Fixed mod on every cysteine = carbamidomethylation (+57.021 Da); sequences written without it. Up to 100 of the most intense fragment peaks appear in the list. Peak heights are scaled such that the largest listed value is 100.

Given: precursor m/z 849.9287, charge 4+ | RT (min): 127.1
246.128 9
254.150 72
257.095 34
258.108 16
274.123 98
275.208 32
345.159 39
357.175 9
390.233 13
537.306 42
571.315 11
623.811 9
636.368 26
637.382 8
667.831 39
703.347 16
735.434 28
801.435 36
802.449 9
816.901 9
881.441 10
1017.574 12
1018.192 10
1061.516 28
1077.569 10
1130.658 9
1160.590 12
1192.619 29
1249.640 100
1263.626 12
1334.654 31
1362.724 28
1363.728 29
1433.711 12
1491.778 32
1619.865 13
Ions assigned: a2+ = 246.128, internal-QE = 258.108, b2+ = 274.123, y2+ = 275.208, b3+ = 345.159, internal-VQE = 357.175, y3+ = 390.233, y4+ = 537.306, y5+ = 636.368, y6+ = 735.434, y28+++ = 1018.192, y10+ = 1192.619, y11+ = 1249.640, y12+ = 1362.724, y12+ M+1 = 1363.728, y26-H2O++ = 1433.711, y13+ = 1491.778
Rank 1: ICAPAVNLLGHCDSVAVQEIGDENVVVFDKK
Chance of being right: 0.90
Formula: C147H238N40O48S2
Theoretical neutral mass: 3395.6854 Da
Share of listed intensity explained: 59%
Backbone bonds with an ion: 11 of 30
Precursor neutral mass: 3395.686 Da

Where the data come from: organism=Caenorhabditis elegans. Recorded for this sample: material: whole animals, neuronal proteins labelled by TurboID; genotype: pkc-1(nj3) loss of function; pan-neuronal TurboID; time: young adult; extract: streptavidin-enriched proteins, total peptides. Digest: trypsin. The instrument was Q Exactive HF, and the fragmentation method was HCD.